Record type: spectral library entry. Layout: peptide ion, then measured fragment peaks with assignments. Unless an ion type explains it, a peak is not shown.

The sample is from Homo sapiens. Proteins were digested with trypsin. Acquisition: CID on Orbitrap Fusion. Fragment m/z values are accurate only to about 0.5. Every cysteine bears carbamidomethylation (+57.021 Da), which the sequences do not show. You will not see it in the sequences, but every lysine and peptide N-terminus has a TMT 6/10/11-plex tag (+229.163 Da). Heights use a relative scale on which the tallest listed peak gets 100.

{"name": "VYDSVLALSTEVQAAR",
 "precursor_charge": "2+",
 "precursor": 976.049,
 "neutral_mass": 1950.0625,
 "peakList": [[329.19, 8, "b1"], [492.32, 8, "b2"], [544.31, 12, "y5"], [607.28, 56, "b3"], [694.35, 17, "b4"], [765.28, 6, "a5"], [774.41, 6, "y7"], [775.37, 8, "b5-H2O"], [793.43, 22, "b5"], [861.36, 20, "y8"], [878.45, 7, "a6"], [906.51, 30, "b6"], [956.36, 8, "y9-H2O"], [966.95, 13, "precursor-H2O(2+)"], [1045.61, 28, "y10"], [1073.58, 8, "b8-NH3"], [1090.64, 24, "b8"], [1158.56, 37, "y11"], [1177.64, 6, "b9"], [1257.68, 11, "y12"], [1344.71, 100, "y13"], [1345.67, 14, "y13 isotope"], [1389.72, 9, "b11-H2O"], [1407.59, 10, "b11"], [1459.73, 14, "y14"], [1622.81, 29, "y15"], [1623.75, 8, "y15 isotope"]]}
Confidence in the match: fairly high

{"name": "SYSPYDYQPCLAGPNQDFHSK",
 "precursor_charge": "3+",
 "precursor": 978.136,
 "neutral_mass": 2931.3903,
 "peakList": [[376.15, 11, "y1"], [463.25, 15, "y2"], [567.27, 13, "b3"], [600.27, 12, "y3"], [601.40, 19, "y8(2+)"], [721.99, 11, "y11(2+)"], [747.44, 11, "y4"], [827.41, 10, "b5"], [850.58, 78, "y13(2+)"], [942.40, 40, "b6"], [943.38, 20, "b6 isotope"], [995.80, 8, "y15(2+)"], [1105.41, 19, "b7"], [1106.38, 9, "b7 isotope"], [1201.54, 12, "y8"], [1202.59, 11, "y8 isotope"], [1233.53, 100, "b8"], [1234.55, 50, "b8 isotope"], [1258.57, 45, "y9"], [1259.57, 26, "y9 isotope"], [1279.23, 12, "b20(2+)"], [1329.58, 26, "y10"], [1603.71, 10, "b11"], [1674.71, 13, "b12"], [1675.71, 14, "b12 isotope"], [1699.72, 15, "y13"], [1700.86, 10, "y13 isotope"], [1731.70, 10, "b13"]]}
Confidence in the match: high

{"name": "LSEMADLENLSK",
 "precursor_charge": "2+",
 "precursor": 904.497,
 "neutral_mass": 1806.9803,
 "peakList": [[315.17, 6, "a1"], [343.26, 12, "b1"], [376.22, 16, "y1"], [430.10, 7, "b2"], [463.20, 17, "y2"], [559.16, 30, "b3"], [690.40, 54, "y4"], [761.39, 18, "b5"], [802.40, 7, "y5-NH3"], [819.39, 19, "y5"], [876.39, 100, "b6"], [877.35, 18, "b6 isotope"], [895.60, 31, "precursor-H2O(2+)"], [915.39, 7, "y6-NH3"], [932.53, 80, "y6"], [933.62, 15, "y6 isotope"], [989.45, 18, "b7"], [1047.51, 23, "y7"], [1048.56, 7, "y7 isotope"], [1118.51, 56, "y8 or b8"], [1232.54, 17, "b9"], [1249.65, 31, "y9"], [1345.61, 22, "b10"], [1378.69, 11, "y10"], [1432.60, 13, "b11"], [1465.74, 38, "y11"]]}
Confidence in the match: high